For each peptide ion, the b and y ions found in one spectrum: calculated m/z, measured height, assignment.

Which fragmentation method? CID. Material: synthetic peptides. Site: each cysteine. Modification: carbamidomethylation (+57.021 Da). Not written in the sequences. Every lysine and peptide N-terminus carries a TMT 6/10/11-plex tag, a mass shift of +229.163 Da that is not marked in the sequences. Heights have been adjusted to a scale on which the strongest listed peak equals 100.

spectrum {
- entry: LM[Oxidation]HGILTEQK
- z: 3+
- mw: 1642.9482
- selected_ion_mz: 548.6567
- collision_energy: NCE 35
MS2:
252.67 / 2% = y2^2
314.18 / 6% = b3^2
317.19 / 1% = y3^2
343.25 / 48% = b1
367.72 / 12% = y4^2
376.28 / 36% = y1
399.23 / 100% = b5^2
424.26 / 17% = y5^2
455.77 / 82% = b6^2
490.29 / 3% = b2
504.33 / 65% = y2
506.30 / 19% = b7^2
509.31 / 5% = y7^2
570.82 / 51% = b8^2
577.84 / 2% = y8^2
627.35 / 15% = b3
633.38 / 42% = y3
634.85 / 30% = b9^2
684.37 / 7% = b4
734.42 / 69% = y4
797.45 / 14% = b5
847.51 / 35% = y5
910.54 / 8% = b6
960.59 / 2% = y6
1011.59 / 1% = b7
1017.61 / 1% = y7
1140.63 / 1% = b8
}

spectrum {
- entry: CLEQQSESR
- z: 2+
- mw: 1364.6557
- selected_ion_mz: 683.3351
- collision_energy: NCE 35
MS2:
239.62 / 2% = y4^2
262.15 / 61% = y2
367.68 / 6% = y6^2
390.20 / 26% = b1
391.19 / 8% = y3
432.20 / 3% = y7^2
478.23 / 12% = y4
503.28 / 25% = b2
606.28 / 12% = y5
632.33 / 73% = b3
734.34 / 51% = y6
760.39 / 19% = b4
863.39 / 39% = y7
888.44 / 29% = b5
975.48 / 13% = b6
976.47 / 24% = y8
1104.52 / 100% = b7
1191.55 / 43% = b8
}

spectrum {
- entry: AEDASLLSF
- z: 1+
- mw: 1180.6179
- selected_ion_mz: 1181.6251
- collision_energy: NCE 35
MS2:
430.25 / 5% = b2
545.28 / 40% = b3
616.31 / 15% = b4
703.35 / 33% = b5
816.43 / 62% = b6
929.51 / 100% = b7
1016.55 / 53% = b8
}

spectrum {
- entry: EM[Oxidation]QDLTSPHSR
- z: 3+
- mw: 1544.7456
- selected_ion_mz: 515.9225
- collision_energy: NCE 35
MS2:
175.12 / 15% = y1
200.11 / 9% = y3^2
248.63 / 21% = y4^2
262.15 / 13% = y2
292.15 / 17% = y5^2
342.67 / 19% = y6^2
359.21 / 8% = b1
399.21 / 38% = y3
456.73 / 6% = y8^2
496.26 / 92% = y4
506.25 / 36% = b2
583.29 / 74% = y5
634.31 / 11% = b3
642.81 / 13% = b9^2
684.34 / 100% = y6
686.32 / 23% = b10^2
749.33 / 85% = b4
797.43 / 13% = y7
862.42 / 23% = b5
912.45 / 2% = y8
963.47 / 6% = b6
1050.50 / 4% = b7
}

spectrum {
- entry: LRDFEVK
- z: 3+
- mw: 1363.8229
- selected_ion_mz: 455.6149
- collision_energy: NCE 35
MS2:
188.64 / 1% = y1^2
238.18 / 3% = y2^2
250.18 / 13% = b2^2
307.69 / 72% = b3^2
343.25 / 6% = b1
376.28 / 50% = y1
381.23 / 8% = b4^2
433.74 / 2% = y5^2
445.75 / 45% = b5^2
475.34 / 65% = y2
495.28 / 6% = b6^2
499.36 / 1% = b2
511.80 / 2% = y6^2
604.39 / 100% = y3
614.38 / 5% = b3
751.46 / 25% = y4
761.45 / 2% = b4
866.48 / 3% = y5
890.49 / 2% = b5
989.56 / 2% = b6
}

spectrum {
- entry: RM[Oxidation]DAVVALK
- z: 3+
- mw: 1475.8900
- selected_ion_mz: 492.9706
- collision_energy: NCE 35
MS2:
324.67 / 100% = b3^2
360.19 / 27% = b4^2
376.28 / 55% = y1
386.27 / 18% = b1
409.72 / 27% = b5^2
459.26 / 64% = b6^2
472.80 / 18% = y7^2
546.32 / 9% = y8^2
551.32 / 18% = b8^2
560.40 / 64% = y3
659.47 / 36% = y4
758.53 / 9% = y5
829.57 / 45% = y6
}

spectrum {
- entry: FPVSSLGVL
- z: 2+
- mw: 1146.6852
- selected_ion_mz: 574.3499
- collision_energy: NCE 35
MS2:
377.24 / 14% = b1
860.51 / 14% = b6
917.53 / 100% = b7
}

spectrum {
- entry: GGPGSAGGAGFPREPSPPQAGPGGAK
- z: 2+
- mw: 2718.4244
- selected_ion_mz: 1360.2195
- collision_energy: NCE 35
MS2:
441.27 / 1% = b3
447.31 / 1% = y2
498.29 / 1% = b4
504.33 / 3% = y3
561.36 / 4% = y4
585.32 / 8% = b5
656.36 / 9% = b6
658.41 / 23% = y5
713.38 / 9% = b7
714.37 / 3% = b14^2
715.43 / 26% = y6
770.40 / 11% = b8
786.47 / 19% = y7
806.41 / 1% = b16^2
837.96 / 5% = y15^2
841.44 / 12% = b9
854.93 / 1% = b17^2
898.46 / 11% = b10
903.46 / 2% = b18^2
911.49 / 2% = y16^2
914.53 / 9% = y8
940.00 / 8% = y17^2
967.49 / 6% = b19^2
975.52 / 4% = y18^2
1003.01 / 8% = b20^2
1004.03 / 10% = y19^2
1011.58 / 17% = y9
1031.52 / 8% = b21^2
1032.54 / 16% = y20^2
1045.53 / 42% = b11
1068.06 / 14% = y21^2
1080.05 / 1% = b22^2
1108.63 / 100% = y10
1111.58 / 8% = y22^2
1137.07 / 14% = b24^2
1140.09 / 7% = y23^2
1142.58 / 6% = b12
1172.59 / 20% = b25^2
1188.62 / 28% = y24^2
1195.66 / 5% = y11
1217.13 / 20% = y25^2
1292.72 / 41% = y12
1298.68 / 23% = b13
1421.76 / 7% = y13
1427.72 / 44% = b14
1524.78 / 2% = b15
1577.86 / 4% = y14
1611.81 / 59% = b16
1674.91 / 65% = y15
1708.86 / 6% = b17
1805.91 / 2% = b18
1821.98 / 8% = y16
1879.00 / 20% = y17
1933.97 / 20% = b19
1950.04 / 7% = y18
}

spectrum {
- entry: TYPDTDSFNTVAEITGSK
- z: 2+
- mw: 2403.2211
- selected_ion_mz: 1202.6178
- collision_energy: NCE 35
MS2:
376.28 / 15% = y1
463.31 / 6% = y2
494.28 / 42% = b2
520.33 / 27% = y3
591.33 / 5% = b3
621.38 / 49% = y4
706.36 / 94% = b4
734.46 / 31% = y5
741.90 / 1% = y12^2
807.41 / 7% = b5
849.94 / 3% = y14^2
863.50 / 23% = y6
907.45 / 2% = y15^2
922.44 / 100% = b6
934.54 / 61% = y7
955.98 / 6% = y16^2
1009.47 / 15% = b7
1033.61 / 16% = y8
1037.51 / 18% = y17^2
1134.66 / 15% = y9
1156.54 / 18% = b8
1248.70 / 12% = y10
1270.58 / 10% = b9
1371.63 / 12% = b10
1395.77 / 15% = y11
1470.69 / 23% = b11
1482.80 / 89% = y12
1541.73 / 11% = b12
1597.83 / 8% = y13
1670.77 / 23% = b13
1698.87 / 66% = y14
1783.86 / 22% = b14
1813.90 / 6% = y15
1884.91 / 10% = b15
1910.95 / 46% = y16
1941.93 / 4% = b16
}

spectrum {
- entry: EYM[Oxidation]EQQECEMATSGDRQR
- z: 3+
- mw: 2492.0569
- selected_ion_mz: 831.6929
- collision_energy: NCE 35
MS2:
655.78 / 100% = y11^2
798.35 / 50% = b4
848.36 / 50% = y14^2
}